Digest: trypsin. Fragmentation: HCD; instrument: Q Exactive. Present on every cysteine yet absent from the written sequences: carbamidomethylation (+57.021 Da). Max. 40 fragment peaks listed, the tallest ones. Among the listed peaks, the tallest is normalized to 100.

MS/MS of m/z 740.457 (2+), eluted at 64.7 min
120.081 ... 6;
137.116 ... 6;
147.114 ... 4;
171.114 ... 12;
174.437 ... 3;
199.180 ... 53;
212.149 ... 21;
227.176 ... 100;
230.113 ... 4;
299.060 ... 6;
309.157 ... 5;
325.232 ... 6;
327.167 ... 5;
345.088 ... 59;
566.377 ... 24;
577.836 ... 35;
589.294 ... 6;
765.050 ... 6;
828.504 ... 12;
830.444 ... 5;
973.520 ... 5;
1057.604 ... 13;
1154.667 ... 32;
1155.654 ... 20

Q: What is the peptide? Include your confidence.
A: LLVPTQYVGAIIGK(+8), secure

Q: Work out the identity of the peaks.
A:
ion	m/z
y1-18	137.116
internal IG	171.114
a2	199.180
y2	212.149
b2	227.176
internal TQ	230.113
internal PTQ-18	309.157
y3	325.232
internal PTQ	327.167
y6	566.377
y11^2	577.836
internal PTQYV	589.294
y8	828.504
y10	1057.604
y11	1154.667

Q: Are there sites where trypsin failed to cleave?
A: None present.